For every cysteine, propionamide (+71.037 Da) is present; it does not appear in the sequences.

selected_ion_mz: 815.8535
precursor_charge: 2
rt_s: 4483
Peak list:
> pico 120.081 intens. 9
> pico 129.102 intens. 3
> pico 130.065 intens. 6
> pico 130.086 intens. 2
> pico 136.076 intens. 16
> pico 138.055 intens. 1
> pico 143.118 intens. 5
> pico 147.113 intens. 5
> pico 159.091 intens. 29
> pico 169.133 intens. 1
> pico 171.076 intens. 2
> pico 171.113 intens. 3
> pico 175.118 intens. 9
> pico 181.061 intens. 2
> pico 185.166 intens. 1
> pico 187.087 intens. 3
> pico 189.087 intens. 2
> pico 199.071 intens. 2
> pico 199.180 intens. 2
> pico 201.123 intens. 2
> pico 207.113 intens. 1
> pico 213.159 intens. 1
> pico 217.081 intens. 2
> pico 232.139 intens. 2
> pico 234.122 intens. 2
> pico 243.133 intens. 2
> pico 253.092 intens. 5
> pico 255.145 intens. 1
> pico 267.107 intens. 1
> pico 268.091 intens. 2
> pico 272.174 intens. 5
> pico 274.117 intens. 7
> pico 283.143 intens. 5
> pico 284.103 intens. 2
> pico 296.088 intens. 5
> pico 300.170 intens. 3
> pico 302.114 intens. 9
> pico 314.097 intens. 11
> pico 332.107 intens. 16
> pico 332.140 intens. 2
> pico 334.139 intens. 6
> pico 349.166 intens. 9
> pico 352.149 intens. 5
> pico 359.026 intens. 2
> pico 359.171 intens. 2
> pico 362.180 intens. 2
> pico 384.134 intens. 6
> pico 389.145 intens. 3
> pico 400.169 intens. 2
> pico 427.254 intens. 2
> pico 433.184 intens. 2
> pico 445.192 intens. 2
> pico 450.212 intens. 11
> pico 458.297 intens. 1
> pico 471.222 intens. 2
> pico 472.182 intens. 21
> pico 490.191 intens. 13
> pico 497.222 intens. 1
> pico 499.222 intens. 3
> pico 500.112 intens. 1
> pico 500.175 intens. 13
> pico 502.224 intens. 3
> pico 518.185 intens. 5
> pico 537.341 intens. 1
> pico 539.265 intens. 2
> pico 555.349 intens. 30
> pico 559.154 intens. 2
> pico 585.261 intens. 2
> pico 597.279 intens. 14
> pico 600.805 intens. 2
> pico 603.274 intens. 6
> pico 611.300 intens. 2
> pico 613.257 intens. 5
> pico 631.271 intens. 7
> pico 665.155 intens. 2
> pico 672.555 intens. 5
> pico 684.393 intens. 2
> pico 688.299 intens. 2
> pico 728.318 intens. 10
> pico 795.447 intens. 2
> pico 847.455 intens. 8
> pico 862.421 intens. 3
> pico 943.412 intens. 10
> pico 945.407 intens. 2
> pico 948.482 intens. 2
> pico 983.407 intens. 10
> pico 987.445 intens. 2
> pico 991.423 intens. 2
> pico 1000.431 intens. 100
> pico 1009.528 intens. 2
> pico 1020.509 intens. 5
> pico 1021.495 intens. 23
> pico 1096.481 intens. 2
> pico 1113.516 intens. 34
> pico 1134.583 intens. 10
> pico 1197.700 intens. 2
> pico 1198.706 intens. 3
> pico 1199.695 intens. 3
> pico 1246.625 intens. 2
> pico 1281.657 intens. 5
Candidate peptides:
- ESDWLGQSMFTCR: 0.99
Mods: only the fixed ones | Elemental formula: C69H103N19O23S2 | Monoisotopic mass: 1629.6916 Da | Error: +0.5 ppm | Matched intensity: 58% | Bonds covered: 10 of 12 | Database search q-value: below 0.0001 | From protein: Immunoglobulin heavy constant mu (IGHM, P01871) | Stretches of unproven order: E1-S2, Q7-S8
Peak labels: 1000.431 y8, 1113.516 y9, 159.091 imm. W, 332.107 b3, 597.279 y4, 490.191 a4, 500.175 b4-H2O, 450.212 y3, 314.097 b3-H2O, 943.412 y7, 983.407 y8-NH3, 728.318 y5, 302.114 int. DW, 120.081 imm. F, 175.118 y1, 349.166 y2, 631.271 b5, 274.117 int. DW-CO, 603.274 a5, 143.118 int. LG-CO, 518.185 b4, 272.174 int. WL-CO, 613.257 b5-H2O, 171.113 int. LG, 300.170 int. WL, 389.145 int. SDW, 189.087 a2, 1096.481 y9-NH3, 199.071 b2-H2O, 217.081 b2, 433.184 y3-NH3, 332.140 y2-NH3

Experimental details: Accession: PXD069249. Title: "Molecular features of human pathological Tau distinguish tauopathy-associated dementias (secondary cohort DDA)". organism=Homo sapiens. Recorded for this sample: material: brain tissue, Brodmann area 39; extract: sarkosyl-insoluble fraction; clinical group: Pick's disease. The protein sample was treated with trypsin for digestion. Fragmentation by HCD; spectra measured on Q Exactive HF.